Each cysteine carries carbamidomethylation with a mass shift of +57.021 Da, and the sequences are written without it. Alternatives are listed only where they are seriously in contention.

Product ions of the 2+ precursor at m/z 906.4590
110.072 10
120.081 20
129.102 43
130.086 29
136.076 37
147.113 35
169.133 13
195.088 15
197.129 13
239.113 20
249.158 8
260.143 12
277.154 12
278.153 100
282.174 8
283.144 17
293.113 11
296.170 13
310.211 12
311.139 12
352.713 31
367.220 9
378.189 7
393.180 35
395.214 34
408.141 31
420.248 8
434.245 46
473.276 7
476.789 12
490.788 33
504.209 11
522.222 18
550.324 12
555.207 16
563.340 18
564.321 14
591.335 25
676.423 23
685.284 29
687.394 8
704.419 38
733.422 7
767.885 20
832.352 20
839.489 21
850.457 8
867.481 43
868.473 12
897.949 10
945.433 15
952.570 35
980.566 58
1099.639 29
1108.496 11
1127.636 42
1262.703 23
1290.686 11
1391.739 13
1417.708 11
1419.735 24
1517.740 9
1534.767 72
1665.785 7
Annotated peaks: [(147.113, "y1 +K"), (278.153, "y2 +M"), (393.180, "y3 +D"), (522.222, "y4 +E"), (685.284, "y5 +Y"), (832.352, "y6 +F"), (945.433, "y7 +L"), (1108.496, "y8 +Y"), (1417.708, "y11 +PVL"), (395.214, "b3 +RTH"), (591.335, "b5 +PV"), (704.419, "b6 +L"), (867.481, "b7 +Y"), (434.245, "b7^2"), (980.566, "b8 +L"), (490.788, "b8^2"), (1127.636, "b9 +F"), (564.321, "b9^2"), (1290.686, "b10 +Y"), (1419.735, "b11 +E"), (1534.767, "b12 +D"), (767.885, "b12^2"), (129.102, "y1-H2O"), (130.086, "y1-NH3"), (260.143, "y2-H2O"), (504.209, "y4-H2O"), (378.189, "b3-NH3"), (687.394, "b6-NH3"), (850.457, "b7-NH3"), (1517.740, "b12-NH3"), (367.220, "a3"), (563.340, "a5"), (676.423, "a6"), (839.489, "a7"), (952.570, "a8"), (1099.639, "a9"), (1262.703, "a10"), (1391.739, "a11"), (897.949, "precursor-NH3^2"), (169.133, "int. PV-CO"), (197.129, "int. PV"), (239.113, "int. TH"), (249.158, "int. LY-CO"), (277.154, "int. LY"), (283.144, "int. FY-CO"), (293.113, "int. YE"), (310.211, "int. PVL"), (311.139, "int. FY"), (408.141, "int. YED"), (473.276, "int. PVLY"), (555.207, "int. FYED"), (733.422, "int. PVLYLF"), (110.072, "imm(H)"), (120.081, "imm(F)"), (136.076, "imm(Y)")]
Top hit: RTHPVLYLFYEDMK - 99%
Mods: none
Theoretical neutral mass: 1810.9076 Da
Backbone bonds with an ion: 10 of 13
Residues the ladder does not order: R1-H3, P4-V5

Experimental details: Organism: Homo sapiens. Fragmentation | HCD.